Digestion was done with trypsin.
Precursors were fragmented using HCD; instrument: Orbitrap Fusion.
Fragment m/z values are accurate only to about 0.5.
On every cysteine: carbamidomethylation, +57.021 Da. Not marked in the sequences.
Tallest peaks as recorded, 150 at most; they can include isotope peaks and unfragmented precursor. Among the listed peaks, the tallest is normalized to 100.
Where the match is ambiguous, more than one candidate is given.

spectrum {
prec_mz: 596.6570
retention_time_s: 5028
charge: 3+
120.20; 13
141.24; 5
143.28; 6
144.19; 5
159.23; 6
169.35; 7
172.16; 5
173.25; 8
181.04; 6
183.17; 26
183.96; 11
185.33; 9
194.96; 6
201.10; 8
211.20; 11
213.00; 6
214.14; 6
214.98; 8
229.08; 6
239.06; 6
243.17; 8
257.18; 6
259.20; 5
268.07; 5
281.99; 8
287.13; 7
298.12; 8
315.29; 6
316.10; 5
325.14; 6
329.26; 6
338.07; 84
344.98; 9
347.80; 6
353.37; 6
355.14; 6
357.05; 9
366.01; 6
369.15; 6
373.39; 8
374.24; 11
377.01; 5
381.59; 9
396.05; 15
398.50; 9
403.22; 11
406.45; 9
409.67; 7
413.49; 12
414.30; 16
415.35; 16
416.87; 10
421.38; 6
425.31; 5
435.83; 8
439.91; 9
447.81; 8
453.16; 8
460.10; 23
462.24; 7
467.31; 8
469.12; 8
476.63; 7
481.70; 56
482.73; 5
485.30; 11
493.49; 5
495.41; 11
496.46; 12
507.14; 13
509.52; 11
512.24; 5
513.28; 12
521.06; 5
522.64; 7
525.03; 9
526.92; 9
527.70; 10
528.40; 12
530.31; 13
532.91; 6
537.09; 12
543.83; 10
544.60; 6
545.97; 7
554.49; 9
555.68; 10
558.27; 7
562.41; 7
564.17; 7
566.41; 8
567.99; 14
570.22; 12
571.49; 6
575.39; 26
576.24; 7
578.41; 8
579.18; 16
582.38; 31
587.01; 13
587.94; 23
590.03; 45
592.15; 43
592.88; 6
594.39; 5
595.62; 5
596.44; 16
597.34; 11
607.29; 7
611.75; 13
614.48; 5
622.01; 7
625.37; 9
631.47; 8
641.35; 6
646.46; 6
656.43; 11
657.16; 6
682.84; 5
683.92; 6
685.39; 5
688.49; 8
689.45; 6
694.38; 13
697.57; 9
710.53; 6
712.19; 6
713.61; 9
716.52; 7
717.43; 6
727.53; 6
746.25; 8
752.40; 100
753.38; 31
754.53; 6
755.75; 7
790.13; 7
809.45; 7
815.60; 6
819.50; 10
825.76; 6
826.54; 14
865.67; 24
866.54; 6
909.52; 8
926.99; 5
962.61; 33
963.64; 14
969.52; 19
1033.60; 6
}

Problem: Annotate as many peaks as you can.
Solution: y6 at 752.40; y2 at 338.07; y8^2 at 481.70; y8 at 962.61; y6 isotope at 753.38; y4 at 582.38; b4 at 414.30; b8 at 826.54; y8 isotope at 963.64; b5 at 513.28; y9 at 1033.60

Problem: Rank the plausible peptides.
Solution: VNSLVLEAPIGLEDYR
Confidence: 99%

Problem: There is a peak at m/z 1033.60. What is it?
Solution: The ion at m/z 1033.60 is y9, corresponding to the last 9 residues (APIGLEDYR), charge 1+.

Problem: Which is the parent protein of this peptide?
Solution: Alpha/beta hydrolase (KEC54_17330, A0AAX3W9T6), residues 165 to 180 (shared; other genes: 1).